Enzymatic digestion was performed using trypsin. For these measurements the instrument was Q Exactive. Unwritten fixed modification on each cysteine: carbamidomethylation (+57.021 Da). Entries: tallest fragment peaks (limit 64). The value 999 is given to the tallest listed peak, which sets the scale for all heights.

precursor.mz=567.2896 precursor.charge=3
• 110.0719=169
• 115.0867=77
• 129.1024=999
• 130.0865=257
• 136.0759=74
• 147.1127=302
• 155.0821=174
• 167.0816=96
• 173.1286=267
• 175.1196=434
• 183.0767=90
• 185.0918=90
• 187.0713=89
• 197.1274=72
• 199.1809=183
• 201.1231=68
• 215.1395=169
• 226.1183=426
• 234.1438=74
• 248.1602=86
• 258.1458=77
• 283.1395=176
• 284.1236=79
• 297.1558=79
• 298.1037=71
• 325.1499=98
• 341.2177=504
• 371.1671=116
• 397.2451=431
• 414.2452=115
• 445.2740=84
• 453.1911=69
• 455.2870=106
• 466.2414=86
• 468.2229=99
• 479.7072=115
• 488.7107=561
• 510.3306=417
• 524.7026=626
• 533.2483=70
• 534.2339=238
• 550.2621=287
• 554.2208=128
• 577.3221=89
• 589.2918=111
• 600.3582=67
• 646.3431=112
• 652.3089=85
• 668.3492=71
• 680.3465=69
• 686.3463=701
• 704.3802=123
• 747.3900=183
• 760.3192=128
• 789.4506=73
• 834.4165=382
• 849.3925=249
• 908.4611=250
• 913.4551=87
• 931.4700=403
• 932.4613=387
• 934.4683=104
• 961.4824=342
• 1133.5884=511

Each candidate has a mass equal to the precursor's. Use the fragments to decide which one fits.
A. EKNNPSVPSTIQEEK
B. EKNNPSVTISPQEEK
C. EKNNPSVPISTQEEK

Option A.

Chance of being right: 99%
Fragment annotation:
129.1024 → y1-H2O
130.0865 → y1-NH3
147.1127 → y1
258.1458 → b2
283.1395 → b5-H2O^2
466.2414 → y8^2
468.2229 → b4-H2O
533.2483 → y4
646.3431 → y5
652.3089 → b6-H2O
747.3900 → y6
834.4165 → y7
913.4551 → y8-H2O
931.4700 → y8